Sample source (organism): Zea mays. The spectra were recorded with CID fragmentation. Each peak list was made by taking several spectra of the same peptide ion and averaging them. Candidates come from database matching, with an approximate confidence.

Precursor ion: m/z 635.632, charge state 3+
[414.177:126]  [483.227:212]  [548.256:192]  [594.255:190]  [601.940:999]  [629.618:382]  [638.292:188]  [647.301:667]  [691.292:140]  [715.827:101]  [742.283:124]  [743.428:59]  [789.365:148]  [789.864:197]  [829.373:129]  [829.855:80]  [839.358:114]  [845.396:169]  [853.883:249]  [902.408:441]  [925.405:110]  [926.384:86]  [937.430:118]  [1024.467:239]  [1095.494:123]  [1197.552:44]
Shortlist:
- TPEFHPTASDDHFYLK (prob. 99%)
Mods: none
Chemical formula: C88H121N21O27
Calculated mass: 1903.8741 Da
Backbone bonds with an ion: 8 of 15
Stretches of unproven order: P6-T7, D10-K16
Peak labels:
414.177,internal EFH
483.227,internal FHPT
548.256,y9^2
594.255,b5-H2O
601.940,y15^3
629.618,p-H2O^3
638.292,y11-H2O^2
647.301,y11^2
715.827,y12^2
789.365,y13^2
789.864,y13^2+i
853.883,y14^2
902.408,y15^2
937.430,y7
1024.467,y8
1095.494,y9